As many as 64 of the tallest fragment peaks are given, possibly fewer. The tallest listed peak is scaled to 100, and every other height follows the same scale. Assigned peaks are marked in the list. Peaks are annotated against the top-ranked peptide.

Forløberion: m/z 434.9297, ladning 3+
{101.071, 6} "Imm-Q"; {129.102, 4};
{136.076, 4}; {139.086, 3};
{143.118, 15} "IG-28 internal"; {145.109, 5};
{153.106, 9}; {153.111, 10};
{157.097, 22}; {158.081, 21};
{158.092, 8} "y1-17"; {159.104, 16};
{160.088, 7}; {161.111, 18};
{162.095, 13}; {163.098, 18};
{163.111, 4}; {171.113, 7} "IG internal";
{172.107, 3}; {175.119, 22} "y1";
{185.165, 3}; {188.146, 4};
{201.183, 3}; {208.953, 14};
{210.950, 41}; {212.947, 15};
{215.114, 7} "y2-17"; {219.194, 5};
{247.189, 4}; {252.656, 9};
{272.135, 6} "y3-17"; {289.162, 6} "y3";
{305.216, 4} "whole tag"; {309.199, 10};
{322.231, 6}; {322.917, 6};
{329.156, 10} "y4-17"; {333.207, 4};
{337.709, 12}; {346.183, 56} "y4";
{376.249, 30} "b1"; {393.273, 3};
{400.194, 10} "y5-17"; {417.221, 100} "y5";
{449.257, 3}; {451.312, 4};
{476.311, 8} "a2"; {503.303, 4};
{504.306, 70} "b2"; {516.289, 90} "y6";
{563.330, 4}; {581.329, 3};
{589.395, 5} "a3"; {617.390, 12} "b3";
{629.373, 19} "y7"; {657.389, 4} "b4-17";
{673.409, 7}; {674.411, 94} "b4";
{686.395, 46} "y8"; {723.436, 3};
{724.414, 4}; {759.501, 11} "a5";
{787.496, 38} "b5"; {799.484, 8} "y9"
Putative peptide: [+304.2054]-AQIGIVAGGGR
Certainty: 0.99
Theoretical neutral mass: 1301.7722 Da
Explained intensity: 68%
Observed mass: 1301.767 Da

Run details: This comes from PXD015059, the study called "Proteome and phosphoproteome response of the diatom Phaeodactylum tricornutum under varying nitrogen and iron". Taxon: Phaeodactylum tricornutum. Sample details: material: cells; fraction: fraction 4. The spectra were recorded on LTQ Orbitrap Velos.